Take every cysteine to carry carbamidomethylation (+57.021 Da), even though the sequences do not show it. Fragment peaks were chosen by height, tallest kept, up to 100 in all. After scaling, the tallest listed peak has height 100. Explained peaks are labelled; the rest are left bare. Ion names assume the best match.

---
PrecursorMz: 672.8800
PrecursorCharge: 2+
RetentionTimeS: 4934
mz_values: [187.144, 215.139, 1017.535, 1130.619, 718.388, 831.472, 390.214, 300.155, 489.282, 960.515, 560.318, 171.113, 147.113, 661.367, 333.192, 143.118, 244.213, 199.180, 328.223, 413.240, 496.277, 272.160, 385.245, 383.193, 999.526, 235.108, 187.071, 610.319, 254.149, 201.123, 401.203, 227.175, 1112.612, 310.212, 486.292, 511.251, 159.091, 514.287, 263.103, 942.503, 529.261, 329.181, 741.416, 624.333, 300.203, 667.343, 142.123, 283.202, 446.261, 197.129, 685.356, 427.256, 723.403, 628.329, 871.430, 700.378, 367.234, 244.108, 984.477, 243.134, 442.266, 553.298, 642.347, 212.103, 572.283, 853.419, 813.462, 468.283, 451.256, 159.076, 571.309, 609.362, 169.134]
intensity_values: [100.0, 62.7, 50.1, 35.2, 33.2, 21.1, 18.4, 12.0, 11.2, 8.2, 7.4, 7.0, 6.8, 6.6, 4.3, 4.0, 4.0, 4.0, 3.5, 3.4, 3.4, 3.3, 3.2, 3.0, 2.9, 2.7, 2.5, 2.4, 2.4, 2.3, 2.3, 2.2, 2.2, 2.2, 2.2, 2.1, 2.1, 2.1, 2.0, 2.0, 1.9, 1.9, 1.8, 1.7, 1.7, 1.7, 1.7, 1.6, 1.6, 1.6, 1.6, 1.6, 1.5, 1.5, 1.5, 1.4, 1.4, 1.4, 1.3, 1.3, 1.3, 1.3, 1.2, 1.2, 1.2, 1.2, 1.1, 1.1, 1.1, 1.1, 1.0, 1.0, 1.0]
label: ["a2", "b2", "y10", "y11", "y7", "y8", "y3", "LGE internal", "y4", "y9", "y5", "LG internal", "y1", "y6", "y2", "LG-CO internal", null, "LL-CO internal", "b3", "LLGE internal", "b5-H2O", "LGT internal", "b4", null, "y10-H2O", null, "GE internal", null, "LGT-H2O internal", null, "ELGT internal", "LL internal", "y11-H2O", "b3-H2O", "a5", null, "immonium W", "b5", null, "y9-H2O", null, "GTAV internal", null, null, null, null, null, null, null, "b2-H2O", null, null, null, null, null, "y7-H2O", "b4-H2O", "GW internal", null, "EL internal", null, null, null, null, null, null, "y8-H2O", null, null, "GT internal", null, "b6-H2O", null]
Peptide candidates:
- TLLGELGTAVGWK: 0.99
Modified residues: none
Theoretical neutral mass: 1343.7449 Da
Mass error: +0.4 ppm
Intensity explained: 89%
Bonds covered: 11 of 12
Observed mass: 1343.745 Da
Residues the ladder does not order: T1-L2

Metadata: Taxon: Entamoeba histolytica HM-1:IMSS. Experimental condition: strain: HM-1:IMSS; material: trophozoites; genotype: HA-EhRacM overexpression; treatment: DSP crosslinking; medium: BIS medium; extract: anti-HA co-immunoprecipitation eluate. The protein sample was treated with trypsin for digestion. Instrument for these spectra: Orbitrap Fusion Lumos.